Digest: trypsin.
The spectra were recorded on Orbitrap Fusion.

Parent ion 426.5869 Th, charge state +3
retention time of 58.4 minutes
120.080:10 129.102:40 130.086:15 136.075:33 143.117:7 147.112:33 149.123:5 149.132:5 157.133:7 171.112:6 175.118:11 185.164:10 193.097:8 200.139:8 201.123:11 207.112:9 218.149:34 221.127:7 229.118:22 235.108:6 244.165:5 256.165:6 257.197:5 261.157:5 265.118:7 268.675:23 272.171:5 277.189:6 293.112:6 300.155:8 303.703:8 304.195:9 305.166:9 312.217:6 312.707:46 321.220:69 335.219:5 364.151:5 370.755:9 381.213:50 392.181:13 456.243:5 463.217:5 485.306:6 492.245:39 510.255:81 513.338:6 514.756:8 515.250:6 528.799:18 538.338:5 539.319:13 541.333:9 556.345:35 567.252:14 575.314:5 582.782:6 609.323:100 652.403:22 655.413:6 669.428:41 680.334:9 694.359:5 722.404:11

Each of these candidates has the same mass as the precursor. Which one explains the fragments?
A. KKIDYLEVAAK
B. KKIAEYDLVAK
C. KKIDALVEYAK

Option C: KKIDALVEYAK. b and y ions matched in the spectrum: 5 for A, 4 for B and 13 for C.

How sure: 0.99
Fragment ions: 129.102 -> b2^2, 130.086 -> y1-17, 136.075 -> Imm-Y, 147.112 -> y1, 200.139 -> y2-18, 201.123 -> y2-17, 207.112 -> int YA-28, 218.149 -> y2, 229.118 -> int ID, 235.108 -> int YA, 257.197 -> b2, 265.118 -> int EY-28, 293.112 -> int EY, 300.155 -> int IDA, 305.166 -> y5^2, 335.219 -> b6^2, 364.151 -> int EYA, 381.213 -> y3, 392.181 -> int VEY, 463.217 -> int VEYA, 485.306 -> b4, 492.245 -> y4-18, 510.255 -> y4, 538.338 -> b5-18, 539.319 -> b5-17, 556.345 -> b5, 609.323 -> y5, 652.403 -> b6-17, 669.428 -> b6, 722.404 -> y6